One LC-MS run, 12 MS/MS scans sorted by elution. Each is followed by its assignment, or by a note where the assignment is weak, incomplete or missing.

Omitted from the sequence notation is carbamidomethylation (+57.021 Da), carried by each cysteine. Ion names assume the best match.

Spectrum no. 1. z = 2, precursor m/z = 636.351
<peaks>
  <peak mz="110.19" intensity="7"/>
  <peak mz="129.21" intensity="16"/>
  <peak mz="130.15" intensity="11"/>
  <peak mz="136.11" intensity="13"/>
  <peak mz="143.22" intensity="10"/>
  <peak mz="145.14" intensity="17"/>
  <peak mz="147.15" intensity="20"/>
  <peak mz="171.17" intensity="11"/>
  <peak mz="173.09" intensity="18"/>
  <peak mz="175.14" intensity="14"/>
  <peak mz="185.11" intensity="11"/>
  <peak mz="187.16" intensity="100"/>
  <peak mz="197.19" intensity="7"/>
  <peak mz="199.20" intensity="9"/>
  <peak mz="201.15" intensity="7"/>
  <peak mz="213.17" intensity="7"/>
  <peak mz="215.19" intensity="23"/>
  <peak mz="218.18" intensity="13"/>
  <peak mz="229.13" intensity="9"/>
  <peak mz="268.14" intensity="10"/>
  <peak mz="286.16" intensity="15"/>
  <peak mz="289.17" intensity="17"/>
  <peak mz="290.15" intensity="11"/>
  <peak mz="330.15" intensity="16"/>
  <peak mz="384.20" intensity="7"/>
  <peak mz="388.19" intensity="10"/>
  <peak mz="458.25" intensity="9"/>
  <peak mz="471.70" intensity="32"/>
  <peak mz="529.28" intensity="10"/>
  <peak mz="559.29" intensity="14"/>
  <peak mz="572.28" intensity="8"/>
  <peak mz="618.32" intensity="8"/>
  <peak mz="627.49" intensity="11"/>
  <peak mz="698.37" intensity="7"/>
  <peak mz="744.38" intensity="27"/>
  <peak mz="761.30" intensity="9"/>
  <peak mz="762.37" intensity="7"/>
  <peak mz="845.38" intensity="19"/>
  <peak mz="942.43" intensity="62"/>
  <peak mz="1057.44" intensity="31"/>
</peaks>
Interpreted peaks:
| m/z | ion |
|---|---|
| 175.14 | y(1) |
| 458.25 | y(4) |
| 559.29 | y(5) |
| 744.38 | y(7) |
| 845.38 | y(8) |
| 942.43 | y(9) |
| 471.70 | y(9)++ |
| 1057.44 | y(10) |
| 529.28 | y(10)++ |
| 215.19 | b(2) |
| 330.15 | b(3) |
| 384.20 | y(3)-NH3 |
| 197.19 | b(2)-H2O |
| 187.16 | a(2) |
| 627.49 | parent-H2O++ |
Potential peptides:
  TIDPTGQTGIIR | near certain, 99%
Mods: none; Molecular formula: C54H94N16O19; Bonds covered: 7 of 11; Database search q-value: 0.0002; Protein match: Uncharacterized protein (SPN3US_0061, G5DEF4); Species: Salmonella phage

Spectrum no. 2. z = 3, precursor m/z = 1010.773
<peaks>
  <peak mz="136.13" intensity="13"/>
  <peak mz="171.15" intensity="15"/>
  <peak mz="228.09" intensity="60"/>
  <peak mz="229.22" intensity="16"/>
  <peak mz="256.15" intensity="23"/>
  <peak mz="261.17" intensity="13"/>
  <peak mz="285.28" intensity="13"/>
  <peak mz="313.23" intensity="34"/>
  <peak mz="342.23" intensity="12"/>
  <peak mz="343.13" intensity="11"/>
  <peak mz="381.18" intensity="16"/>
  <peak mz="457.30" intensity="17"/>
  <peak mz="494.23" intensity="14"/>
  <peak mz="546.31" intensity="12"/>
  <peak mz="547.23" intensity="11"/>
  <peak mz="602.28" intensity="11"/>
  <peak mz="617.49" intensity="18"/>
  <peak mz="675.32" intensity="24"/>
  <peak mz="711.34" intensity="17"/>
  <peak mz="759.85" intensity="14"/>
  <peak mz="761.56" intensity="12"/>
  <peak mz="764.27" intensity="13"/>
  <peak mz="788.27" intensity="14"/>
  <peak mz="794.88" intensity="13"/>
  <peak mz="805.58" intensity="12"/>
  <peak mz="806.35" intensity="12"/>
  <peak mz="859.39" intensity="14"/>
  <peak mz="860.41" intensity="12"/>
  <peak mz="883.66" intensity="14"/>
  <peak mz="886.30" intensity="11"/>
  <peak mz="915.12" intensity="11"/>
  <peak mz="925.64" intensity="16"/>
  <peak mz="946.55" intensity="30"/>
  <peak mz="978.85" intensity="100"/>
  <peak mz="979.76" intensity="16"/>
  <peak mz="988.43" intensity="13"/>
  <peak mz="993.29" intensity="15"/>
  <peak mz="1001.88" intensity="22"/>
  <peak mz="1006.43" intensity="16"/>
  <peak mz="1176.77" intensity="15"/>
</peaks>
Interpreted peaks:
| m/z | ion |
|---|---|
| 546.31 | y(4) |
| 675.32 | y(5) |
| 788.27 | y(6) |
| 859.39 | y(7) |
| 988.43 | y(8) |
| 1176.77 | y(10) |
| 883.66 | y(15)++ |
| 1006.43 | y(18)++ |
| 171.15 | b(2) |
| 228.09 | b(3) |
| 285.28 | y(2)-H2O |
| 946.55 | y(17)-H2O++ |
| 313.23 | a(4) |
| 136.13 | Imm-Y |
Potential peptides:
  LGGLGGDYDGDTGSANCPM(ox)STEALEENRK | very likely, 90%
Mods: oxidation on M19; Molecular formula: C121H192N36O51S2; Bonds covered: 10 of 28; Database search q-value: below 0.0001; Protein match: Putative DNA-directed RNA polymerase beta subunit 4 (SPN3US_0240, G5DEY3); Species: Salmonella phage

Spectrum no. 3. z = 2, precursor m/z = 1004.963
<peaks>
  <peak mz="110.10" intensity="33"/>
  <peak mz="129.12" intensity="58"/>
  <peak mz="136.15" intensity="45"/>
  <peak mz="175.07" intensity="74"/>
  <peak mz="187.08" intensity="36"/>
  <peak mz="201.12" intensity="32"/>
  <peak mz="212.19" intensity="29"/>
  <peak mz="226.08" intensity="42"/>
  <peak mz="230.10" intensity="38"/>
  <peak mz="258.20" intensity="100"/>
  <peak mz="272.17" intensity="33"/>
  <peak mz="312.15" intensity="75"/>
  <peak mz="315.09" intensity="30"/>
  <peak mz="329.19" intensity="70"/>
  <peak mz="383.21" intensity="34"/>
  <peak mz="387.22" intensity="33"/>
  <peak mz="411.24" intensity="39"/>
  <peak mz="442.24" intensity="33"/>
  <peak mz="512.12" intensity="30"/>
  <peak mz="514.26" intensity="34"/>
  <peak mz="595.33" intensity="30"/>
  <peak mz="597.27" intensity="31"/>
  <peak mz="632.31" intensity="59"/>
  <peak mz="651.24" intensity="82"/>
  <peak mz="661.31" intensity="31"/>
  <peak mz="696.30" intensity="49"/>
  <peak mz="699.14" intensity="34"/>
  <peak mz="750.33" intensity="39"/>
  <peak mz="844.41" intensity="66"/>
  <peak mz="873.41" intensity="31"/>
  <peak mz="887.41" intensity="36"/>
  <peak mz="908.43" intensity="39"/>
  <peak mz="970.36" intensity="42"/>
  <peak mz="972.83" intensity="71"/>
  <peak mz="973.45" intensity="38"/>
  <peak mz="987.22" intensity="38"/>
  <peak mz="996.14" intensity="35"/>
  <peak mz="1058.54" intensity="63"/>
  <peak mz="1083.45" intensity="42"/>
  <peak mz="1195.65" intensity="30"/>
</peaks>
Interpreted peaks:
| m/z | ion |
|---|---|
| 258.20 | b(2) |
| 329.19 | b(3) |
| 699.14 | b(6) |
| 129.12 | y(1)-H2O |
| 844.41 | b(7)-H2O |
| 230.10 | a(2) |
| 996.14 | parent-H2O++ |
| 110.10 | Imm-H |
| 136.15 | Imm-Y |
Potential peptides:
  AWAEQLYLSM(ox)CHEVQK | toss-up, 60%

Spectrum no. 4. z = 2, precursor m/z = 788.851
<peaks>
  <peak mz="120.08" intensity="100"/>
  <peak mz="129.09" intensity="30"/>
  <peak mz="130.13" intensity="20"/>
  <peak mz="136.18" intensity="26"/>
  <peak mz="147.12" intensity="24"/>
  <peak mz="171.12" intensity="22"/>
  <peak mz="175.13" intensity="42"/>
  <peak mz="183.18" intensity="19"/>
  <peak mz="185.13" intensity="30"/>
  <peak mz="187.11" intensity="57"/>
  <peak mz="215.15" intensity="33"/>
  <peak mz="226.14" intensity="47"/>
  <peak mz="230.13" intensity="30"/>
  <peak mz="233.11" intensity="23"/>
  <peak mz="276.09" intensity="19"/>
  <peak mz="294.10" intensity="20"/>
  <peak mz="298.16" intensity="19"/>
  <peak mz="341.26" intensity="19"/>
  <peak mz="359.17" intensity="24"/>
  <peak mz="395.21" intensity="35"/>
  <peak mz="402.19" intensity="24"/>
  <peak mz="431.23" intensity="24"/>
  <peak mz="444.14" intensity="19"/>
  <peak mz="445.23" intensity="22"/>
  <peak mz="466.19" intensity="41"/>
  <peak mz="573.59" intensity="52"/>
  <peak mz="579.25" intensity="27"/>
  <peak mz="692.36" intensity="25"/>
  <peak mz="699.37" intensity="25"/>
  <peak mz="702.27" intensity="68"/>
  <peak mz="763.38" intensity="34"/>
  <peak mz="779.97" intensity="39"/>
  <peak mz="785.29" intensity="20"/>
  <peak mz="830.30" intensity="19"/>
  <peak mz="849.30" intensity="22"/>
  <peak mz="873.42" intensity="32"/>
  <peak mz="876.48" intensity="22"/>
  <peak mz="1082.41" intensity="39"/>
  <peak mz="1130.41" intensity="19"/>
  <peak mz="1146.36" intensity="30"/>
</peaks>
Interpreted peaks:
| m/z | ion |
|---|---|
| 175.13 | y(1) |
| 702.27 | y(6) |
| 849.30 | y(7) |
| 1146.36 | y(10) |
| 573.59 | y(10)++ |
| 431.23 | b(4) |
| 185.13 | a(2) |
| 779.97 | parent-H2O++ |
| 120.08 | Imm-F |
Potential peptides:
  (pyro)-QTAFPSIM(ox)PDEADR | very likely, 90%
Mods: cyclisation to pyroglutamate on the N-terminus and oxidation on M8; Molecular formula: C67H101N17O25S; Bonds covered: 4 of 13; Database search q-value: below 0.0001

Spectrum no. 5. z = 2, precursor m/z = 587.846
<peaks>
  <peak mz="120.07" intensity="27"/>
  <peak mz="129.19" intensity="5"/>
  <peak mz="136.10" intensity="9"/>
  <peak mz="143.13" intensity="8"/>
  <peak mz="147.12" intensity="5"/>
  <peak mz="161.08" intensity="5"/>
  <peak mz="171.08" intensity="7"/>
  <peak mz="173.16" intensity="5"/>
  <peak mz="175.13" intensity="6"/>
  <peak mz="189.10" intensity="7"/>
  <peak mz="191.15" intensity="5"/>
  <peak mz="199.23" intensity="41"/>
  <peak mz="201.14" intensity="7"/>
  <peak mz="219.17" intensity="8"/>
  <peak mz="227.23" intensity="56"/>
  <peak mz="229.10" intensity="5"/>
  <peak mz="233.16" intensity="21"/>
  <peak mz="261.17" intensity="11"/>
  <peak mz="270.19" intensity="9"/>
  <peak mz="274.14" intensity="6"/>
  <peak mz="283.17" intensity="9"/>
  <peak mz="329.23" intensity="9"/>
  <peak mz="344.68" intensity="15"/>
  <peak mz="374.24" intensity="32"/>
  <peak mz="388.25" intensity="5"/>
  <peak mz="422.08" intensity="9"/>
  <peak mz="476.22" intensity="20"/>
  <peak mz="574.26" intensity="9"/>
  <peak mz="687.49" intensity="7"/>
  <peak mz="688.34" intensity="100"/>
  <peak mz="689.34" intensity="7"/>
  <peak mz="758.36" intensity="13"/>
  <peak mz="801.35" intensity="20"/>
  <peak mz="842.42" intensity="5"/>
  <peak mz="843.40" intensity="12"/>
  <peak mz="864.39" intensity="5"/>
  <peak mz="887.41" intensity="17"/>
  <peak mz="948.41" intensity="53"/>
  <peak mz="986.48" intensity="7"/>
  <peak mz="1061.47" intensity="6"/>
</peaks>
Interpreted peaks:
| m/z | ion |
|---|---|
| 175.13 | y(1) |
| 476.22 | y(4) |
| 688.34 | y(6) |
| 344.68 | y(6)++ |
| 801.35 | y(7) |
| 948.41 | y(8) |
| 1061.47 | y(9) |
| 227.23 | b(2) |
| 374.24 | b(3) |
| 574.26 | y(5)-NH3 |
| 199.23 | a(2) |
| 120.07 | Imm-F |
| 689.34 | y(6) isotope |
Potential peptides:
  ILFIPDTVTR | near certain, 99%
Mods: none; Molecular formula: C55H91N13O15; Bonds covered: 6 of 9; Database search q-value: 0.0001; Protein match: Putative virion structural protein 19 (SPN3US_0153, G5DEP6); Species: Salmonella phage

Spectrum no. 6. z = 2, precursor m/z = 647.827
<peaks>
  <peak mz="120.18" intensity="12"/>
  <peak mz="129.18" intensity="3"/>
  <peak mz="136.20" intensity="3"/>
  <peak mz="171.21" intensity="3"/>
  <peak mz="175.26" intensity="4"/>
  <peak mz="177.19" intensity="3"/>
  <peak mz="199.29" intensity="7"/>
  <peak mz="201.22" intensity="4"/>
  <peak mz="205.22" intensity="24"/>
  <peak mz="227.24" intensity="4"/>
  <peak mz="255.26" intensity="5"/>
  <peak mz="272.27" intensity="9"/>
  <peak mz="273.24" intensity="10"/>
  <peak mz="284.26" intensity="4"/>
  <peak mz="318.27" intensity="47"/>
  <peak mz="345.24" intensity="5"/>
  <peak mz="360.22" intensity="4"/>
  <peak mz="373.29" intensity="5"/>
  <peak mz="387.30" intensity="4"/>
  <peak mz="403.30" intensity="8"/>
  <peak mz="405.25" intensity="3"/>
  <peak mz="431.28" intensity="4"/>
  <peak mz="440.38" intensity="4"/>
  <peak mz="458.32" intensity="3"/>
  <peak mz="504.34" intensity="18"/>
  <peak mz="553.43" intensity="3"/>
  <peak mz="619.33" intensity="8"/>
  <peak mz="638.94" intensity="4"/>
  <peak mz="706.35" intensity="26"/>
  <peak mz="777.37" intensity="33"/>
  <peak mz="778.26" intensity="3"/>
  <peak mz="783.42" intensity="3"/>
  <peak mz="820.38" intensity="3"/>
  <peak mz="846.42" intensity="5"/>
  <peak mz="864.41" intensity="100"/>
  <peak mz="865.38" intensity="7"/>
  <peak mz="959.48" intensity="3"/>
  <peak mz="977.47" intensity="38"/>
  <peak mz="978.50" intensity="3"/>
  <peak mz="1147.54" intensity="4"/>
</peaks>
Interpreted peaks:
| m/z | ion |
|---|---|
| 175.26 | y(1) |
| 272.27 | y(2) |
| 373.29 | y(3) |
| 504.34 | y(4) |
| 619.33 | y(5) |
| 706.35 | y(6) |
| 777.37 | y(7) |
| 864.41 | y(8) |
| 977.47 | y(9) |
| 1147.54 | y(11) |
| 205.22 | b(2) |
| 318.27 | b(3) |
| 431.28 | b(4) |
| 255.26 | y(2)-NH3 |
| 846.42 | y(8)-H2O |
| 959.48 | y(9)-H2O |
| 177.19 | a(2) |
| 403.30 | a(4) |
| 638.94 | parent-H2O++ |
| 778.26 | y(7) isotope |
| 865.38 | y(8) isotope |
| 978.50 | y(9) isotope |
Potential peptides:
  FGLLSASDMTPR | near certain, 99%
Mods: none; Molecular formula: C56H91N15O18S; Bonds covered: 11 of 11; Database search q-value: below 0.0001

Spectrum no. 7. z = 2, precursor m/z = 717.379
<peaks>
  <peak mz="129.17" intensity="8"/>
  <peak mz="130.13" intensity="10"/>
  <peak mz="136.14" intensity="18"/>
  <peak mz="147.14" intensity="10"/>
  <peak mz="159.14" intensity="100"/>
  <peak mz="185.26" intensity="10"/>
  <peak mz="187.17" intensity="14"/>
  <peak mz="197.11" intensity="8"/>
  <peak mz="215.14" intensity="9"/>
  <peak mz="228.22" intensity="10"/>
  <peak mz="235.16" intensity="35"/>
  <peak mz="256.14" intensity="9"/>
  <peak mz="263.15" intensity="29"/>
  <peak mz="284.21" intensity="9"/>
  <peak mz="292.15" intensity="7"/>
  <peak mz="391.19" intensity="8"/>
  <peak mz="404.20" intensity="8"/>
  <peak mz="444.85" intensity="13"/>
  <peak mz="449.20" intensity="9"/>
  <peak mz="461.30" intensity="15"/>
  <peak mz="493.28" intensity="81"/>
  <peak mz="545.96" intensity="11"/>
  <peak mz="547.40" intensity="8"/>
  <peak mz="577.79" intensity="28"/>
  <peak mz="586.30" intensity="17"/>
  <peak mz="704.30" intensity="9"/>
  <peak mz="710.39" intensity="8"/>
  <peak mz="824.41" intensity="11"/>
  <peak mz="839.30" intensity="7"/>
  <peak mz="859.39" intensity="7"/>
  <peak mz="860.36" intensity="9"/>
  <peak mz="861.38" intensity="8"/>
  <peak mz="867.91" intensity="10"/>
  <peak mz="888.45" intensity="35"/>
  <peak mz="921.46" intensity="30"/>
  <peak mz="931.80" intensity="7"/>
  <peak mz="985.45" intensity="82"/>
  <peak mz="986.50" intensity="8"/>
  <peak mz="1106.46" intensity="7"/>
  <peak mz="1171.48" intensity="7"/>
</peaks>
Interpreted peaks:
| m/z | ion |
|---|---|
| 147.14 | y(1) |
| 888.45 | y(8) |
| 444.85 | y(8)++ |
| 985.45 | y(9) |
| 493.28 | y(9)++ |
| 1171.48 | y(10) |
| 586.30 | y(10)++ |
| 263.15 | b(2) |
| 449.20 | b(3) |
| 129.17 | y(1)-H2O |
| 130.13 | y(1)-NH3 |
| 235.16 | a(2) |
| 159.14 | Imm-W |
| 986.50 | y(9) isotope |
Potential peptides:
  YVWPPLM(ox)AAIEK | very likely, 90%
Mods: oxidation on M7; Molecular formula: C69H104N14O17S; Bonds covered: 4 of 11; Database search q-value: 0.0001

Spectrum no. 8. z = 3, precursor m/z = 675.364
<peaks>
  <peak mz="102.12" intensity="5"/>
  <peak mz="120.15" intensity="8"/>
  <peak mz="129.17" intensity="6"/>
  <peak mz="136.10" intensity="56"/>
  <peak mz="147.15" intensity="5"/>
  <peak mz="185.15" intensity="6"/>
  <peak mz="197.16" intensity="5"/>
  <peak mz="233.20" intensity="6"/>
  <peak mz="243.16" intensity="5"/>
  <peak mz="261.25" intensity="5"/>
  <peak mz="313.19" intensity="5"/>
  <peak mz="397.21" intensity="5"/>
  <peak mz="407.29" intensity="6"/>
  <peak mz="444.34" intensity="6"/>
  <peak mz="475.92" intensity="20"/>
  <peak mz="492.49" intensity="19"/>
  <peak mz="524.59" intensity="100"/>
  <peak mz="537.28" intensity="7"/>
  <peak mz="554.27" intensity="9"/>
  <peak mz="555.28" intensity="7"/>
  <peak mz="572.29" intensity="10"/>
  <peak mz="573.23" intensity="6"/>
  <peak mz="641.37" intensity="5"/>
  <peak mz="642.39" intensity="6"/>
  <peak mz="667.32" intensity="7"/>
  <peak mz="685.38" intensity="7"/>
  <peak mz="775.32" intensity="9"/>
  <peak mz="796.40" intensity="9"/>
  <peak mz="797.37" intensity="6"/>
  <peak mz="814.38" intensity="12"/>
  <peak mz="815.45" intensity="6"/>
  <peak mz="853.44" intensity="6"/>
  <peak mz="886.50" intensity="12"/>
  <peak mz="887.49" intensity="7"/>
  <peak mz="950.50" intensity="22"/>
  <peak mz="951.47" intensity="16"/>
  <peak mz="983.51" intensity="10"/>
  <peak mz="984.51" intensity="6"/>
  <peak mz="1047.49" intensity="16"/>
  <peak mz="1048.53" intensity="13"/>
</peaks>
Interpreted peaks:
| m/z | ion |
|---|---|
| 147.15 | y(1) |
| 407.29 | y(3) |
| 853.44 | y(7) |
| 950.50 | y(8) |
| 475.92 | y(8)++ |
| 1047.49 | y(9) |
| 524.59 | y(9)++ |
| 313.19 | b(3) |
| 572.29 | b(6) |
| 685.38 | b(7) |
| 814.38 | b(8) |
| 129.17 | y(1)-H2O |
| 243.16 | y(2)-NH3 |
| 397.21 | b(4)-NH3 |
| 554.27 | b(6)-H2O |
| 667.32 | b(7)-H2O |
| 796.40 | b(8)-H2O |
| 120.15 | Imm-F |
| 136.10 | Imm-Y |
| 815.45 | b(8) isotope |
| 951.47 | y(8) isotope |
| 1048.53 | y(9) isotope |
Potential peptides:
  QLATSAIEYPPSLFVM(ox)IK | near certain, 99%
Mods: oxidation on M16; Molecular formula: C94H150N20O27S; Bonds covered: 9 of 17; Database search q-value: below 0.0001; Protein match: Uncharacterized protein (SPN3US_0257, G5DF00); Species: Salmonella phage

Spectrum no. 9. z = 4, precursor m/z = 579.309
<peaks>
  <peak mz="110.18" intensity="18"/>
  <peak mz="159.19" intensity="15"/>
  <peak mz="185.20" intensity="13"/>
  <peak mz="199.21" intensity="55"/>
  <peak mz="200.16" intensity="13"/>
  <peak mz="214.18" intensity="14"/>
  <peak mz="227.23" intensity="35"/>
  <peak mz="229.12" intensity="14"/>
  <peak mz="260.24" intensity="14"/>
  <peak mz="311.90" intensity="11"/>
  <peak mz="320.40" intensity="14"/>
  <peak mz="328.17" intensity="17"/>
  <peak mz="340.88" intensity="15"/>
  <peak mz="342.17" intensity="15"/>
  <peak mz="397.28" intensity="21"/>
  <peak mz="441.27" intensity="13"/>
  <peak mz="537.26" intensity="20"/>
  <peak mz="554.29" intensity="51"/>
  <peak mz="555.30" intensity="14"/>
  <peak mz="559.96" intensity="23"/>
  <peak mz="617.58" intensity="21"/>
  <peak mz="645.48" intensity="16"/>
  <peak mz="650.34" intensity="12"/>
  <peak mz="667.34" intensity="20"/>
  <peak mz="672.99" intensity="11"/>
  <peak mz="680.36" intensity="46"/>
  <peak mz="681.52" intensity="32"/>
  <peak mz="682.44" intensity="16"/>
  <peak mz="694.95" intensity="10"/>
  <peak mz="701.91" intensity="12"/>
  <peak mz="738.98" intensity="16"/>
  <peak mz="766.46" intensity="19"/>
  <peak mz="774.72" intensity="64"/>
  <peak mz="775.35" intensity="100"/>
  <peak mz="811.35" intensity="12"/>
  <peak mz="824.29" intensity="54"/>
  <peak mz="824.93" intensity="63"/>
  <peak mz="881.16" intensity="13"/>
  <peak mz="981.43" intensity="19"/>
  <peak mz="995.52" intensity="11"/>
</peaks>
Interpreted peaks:
| m/z | ion |
|---|---|
| 260.24 | y(2) |
| 397.28 | y(3) |
| 680.36 | y(5) |
| 340.88 | y(5)++ |
| 811.35 | y(6) |
| 981.43 | y(8) |
| 559.96 | y(9)++ |
| 617.58 | y(10)++ |
| 775.35 | y(12)++ |
| 824.29 | y(13)++ |
| 881.16 | y(14)++ |
| 227.23 | b(2) |
| 554.29 | b(5) |
| 766.46 | b(7) |
| 672.99 | y(11)-H2O++ |
| 537.26 | b(5)-NH3 |
| 650.34 | b(6)-NH3 |
| 199.21 | a(2) or y(3)++ |
| 667.34 | b(6) or b(11)++ |
| 110.18 | Imm-H |
| 159.19 | Imm-W |
| 555.30 | b(5) isotope |
Potential peptides:
  LLVNNIVWEDHGLMPWHLK | near certain, 99%
Mods: none; Molecular formula: C109H164N28O26S; Bonds covered: 11 of 18; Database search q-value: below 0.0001; Protein match: Uncharacterized protein (SPN3US_0236, G5DEX9); Species: Salmonella phage

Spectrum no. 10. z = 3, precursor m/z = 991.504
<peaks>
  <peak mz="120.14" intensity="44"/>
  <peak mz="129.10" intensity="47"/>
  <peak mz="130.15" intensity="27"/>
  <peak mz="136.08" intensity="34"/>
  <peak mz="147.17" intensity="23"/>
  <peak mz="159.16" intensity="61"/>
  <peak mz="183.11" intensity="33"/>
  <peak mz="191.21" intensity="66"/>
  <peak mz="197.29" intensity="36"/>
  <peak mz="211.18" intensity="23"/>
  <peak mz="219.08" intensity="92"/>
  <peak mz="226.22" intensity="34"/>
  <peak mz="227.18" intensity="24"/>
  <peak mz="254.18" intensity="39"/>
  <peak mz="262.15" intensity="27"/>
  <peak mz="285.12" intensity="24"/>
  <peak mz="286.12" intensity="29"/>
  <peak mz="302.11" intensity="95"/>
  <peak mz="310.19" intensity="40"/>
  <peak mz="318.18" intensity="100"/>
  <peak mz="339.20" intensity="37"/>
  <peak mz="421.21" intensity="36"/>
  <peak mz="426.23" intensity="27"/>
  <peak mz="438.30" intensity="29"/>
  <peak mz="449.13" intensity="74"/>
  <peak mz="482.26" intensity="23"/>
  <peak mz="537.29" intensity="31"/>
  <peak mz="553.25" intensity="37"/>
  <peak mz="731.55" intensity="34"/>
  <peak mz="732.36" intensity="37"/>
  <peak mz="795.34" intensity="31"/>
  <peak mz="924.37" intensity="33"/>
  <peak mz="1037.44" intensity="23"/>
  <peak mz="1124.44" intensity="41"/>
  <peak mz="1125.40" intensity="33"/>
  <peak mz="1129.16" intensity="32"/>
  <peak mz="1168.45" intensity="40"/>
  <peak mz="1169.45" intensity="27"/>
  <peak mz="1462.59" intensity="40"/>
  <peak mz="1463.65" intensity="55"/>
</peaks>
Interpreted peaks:
| m/z | ion |
|---|---|
| 147.17 | y(1) |
| 310.19 | y(2) |
| 438.30 | y(3) |
| 537.29 | y(4) |
| 1168.45 | y(9) |
| 1129.16 | y(19)++ |
| 219.08 | b(2) |
| 318.18 | b(3) |
| 129.10 | y(1)-H2O |
| 191.21 | a(2) |
| 120.14 | Imm-F |
| 136.08 | Imm-Y |
| 1169.45 | y(9) isotope |
Potential peptides:
  M(ox)AVGDLLFTLDNVDGVKPELYEVQYK | very likely, 90%
Mods: oxidation on M1; Molecular formula: C135H210N30O43S; Bonds covered: 8 of 25; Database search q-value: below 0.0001; Protein match: Uncharacterized protein (SPN3US_0055, G5DEE8); Species: Salmonella phage

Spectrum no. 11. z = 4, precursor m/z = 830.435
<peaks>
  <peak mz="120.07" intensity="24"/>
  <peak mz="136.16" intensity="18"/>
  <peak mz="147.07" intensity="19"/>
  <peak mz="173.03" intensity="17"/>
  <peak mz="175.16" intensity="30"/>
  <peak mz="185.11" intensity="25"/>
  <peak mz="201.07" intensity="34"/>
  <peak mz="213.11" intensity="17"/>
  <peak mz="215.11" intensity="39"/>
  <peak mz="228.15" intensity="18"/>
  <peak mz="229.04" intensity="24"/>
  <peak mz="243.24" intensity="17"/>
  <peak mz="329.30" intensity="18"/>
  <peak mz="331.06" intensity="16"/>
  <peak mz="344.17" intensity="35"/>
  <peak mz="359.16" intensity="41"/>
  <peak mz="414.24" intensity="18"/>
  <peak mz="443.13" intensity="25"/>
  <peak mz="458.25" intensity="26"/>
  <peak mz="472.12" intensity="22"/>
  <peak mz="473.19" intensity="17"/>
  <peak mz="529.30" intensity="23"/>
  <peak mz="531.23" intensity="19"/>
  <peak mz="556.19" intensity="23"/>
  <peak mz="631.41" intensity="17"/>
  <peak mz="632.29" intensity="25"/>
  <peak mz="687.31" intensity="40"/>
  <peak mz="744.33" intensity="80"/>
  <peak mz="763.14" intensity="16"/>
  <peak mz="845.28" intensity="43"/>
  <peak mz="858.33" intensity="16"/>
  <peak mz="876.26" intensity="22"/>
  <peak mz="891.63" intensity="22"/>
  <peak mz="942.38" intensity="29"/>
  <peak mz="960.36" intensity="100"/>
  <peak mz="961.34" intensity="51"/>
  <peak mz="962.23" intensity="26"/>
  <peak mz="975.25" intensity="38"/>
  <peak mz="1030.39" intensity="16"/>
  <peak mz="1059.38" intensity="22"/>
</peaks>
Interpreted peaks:
| m/z | ion |
|---|---|
| 147.07 | y(1) |
| 331.06 | y(3) |
| 531.23 | y(5) |
| 632.29 | y(6) |
| 243.24 | b(2) |
| 344.17 | b(3) |
| 472.12 | b(5) |
| 1030.39 | b(11) |
| 744.33 | b(16)++ |
| 215.11 | a(2) |
Potential peptides:
  EITAGSDVSGLVEAGTVQVSGLSTVTEVTEALAK | very likely, 90%
Mods: none; Molecular formula: C141H240N36O55; Bonds covered: 9 of 33; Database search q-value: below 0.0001; Protein match: YdgH/BhsA/McbA-like domain-containing protein (SPN3US_0172, G5DER5); Species: Salmonella phage

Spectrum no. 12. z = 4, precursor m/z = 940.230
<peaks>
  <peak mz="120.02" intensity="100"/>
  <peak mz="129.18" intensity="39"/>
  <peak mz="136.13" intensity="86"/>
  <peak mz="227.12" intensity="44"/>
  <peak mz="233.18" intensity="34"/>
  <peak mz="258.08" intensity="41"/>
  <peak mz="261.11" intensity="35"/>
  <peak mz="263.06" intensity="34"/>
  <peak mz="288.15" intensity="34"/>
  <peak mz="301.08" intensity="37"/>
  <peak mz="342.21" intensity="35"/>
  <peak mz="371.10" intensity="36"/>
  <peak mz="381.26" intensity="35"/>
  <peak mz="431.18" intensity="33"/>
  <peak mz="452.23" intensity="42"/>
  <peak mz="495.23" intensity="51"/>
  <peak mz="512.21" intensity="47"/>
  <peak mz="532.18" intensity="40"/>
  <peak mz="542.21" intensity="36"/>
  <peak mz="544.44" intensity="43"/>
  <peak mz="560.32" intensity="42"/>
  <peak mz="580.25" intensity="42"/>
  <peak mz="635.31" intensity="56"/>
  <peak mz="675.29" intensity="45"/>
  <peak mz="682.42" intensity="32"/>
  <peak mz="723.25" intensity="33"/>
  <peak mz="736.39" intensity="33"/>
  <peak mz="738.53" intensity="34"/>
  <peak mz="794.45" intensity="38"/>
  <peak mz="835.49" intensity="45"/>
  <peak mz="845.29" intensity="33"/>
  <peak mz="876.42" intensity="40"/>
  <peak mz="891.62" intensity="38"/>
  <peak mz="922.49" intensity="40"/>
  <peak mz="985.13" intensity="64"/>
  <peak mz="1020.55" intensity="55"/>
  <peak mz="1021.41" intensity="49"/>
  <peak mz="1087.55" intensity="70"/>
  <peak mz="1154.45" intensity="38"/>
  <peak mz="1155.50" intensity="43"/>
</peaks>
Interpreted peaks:
| m/z | ion |
|---|---|
| 1154.45 | y(9) |
| 985.13 | y(18)++ |
| 1020.55 | y(19)++ |
| 682.42 | b(8) |
| 845.29 | b(9) |
| 129.18 | y(1)-H2O |
| 120.02 | Imm-F |
| 136.13 | Imm-Y |
Potential peptides:
  VAPGSQAAYSNLAFDLLADALATASGKPYTQLFEEK | toss-up, 60%

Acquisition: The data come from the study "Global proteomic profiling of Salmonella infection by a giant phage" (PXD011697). Sampled organism(s): Salmonella phage SPN3US. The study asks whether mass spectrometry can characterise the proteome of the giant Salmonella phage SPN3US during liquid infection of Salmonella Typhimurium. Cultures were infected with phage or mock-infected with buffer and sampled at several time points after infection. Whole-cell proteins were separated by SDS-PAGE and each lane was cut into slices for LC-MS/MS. Recorded for this sample: material: cells; medium: M9CA medium with glucose. Proteins were subjected to digestion with trypsin. Acquired on Orbitrap Fusion Lumos. Fragment m/z values are accurate only to about 0.5.